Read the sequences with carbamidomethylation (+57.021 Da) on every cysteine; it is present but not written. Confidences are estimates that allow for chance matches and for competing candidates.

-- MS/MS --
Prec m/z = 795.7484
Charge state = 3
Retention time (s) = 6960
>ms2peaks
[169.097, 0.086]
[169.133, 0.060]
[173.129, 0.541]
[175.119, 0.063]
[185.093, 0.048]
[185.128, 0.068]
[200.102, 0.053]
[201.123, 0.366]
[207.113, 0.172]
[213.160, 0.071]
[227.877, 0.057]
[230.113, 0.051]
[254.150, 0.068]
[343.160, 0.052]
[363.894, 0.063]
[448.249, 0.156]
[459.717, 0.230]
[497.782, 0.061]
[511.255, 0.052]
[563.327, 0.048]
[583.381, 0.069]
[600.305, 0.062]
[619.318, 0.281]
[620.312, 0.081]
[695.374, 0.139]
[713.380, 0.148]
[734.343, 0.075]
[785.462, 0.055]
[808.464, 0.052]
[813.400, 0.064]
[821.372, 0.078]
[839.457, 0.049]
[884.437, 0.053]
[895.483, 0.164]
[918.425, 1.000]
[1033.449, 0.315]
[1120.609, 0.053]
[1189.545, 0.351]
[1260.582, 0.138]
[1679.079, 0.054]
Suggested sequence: TVADAAALLSVLAGVDPSDGATGASR [90%]
Molecular formula: C100H169N29O38
Mass error: +2.1 ppm
Intensity explained: 78%
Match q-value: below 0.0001
Protein: Amidase (MXAN_3566, Q1D6G7)
Protein positions: 262-287
Protein's organism: Myxococcus xanthus
Peak assignments: 173.129 is a2, 175.119 is y1, 185.093 is internal PS, 185.128 is internal AL, 201.123 is b2, 213.160 is internal VL, 230.113 is internal GAT, 254.150 is b3-H2O, 343.160 is internal AGVD, 459.717 is y10^2, 511.255 is b6-H2O, 600.305 is b7, 619.318 is y7, 695.374 is b8-H2O, 713.380 is b8, 734.343 is y8, 808.464 is b9-H2O, 821.372 is y9, 895.483 is b10-H2O, 918.425 is y10, 1033.449 is y11, 1189.545 is y13, 1260.582 is y14

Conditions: Sample: Myxococcus xanthus DK 1622. Sample details: strain: DK1622 derivative. The proteins were cleaved with trypsin. The instrument used was Q Exactive.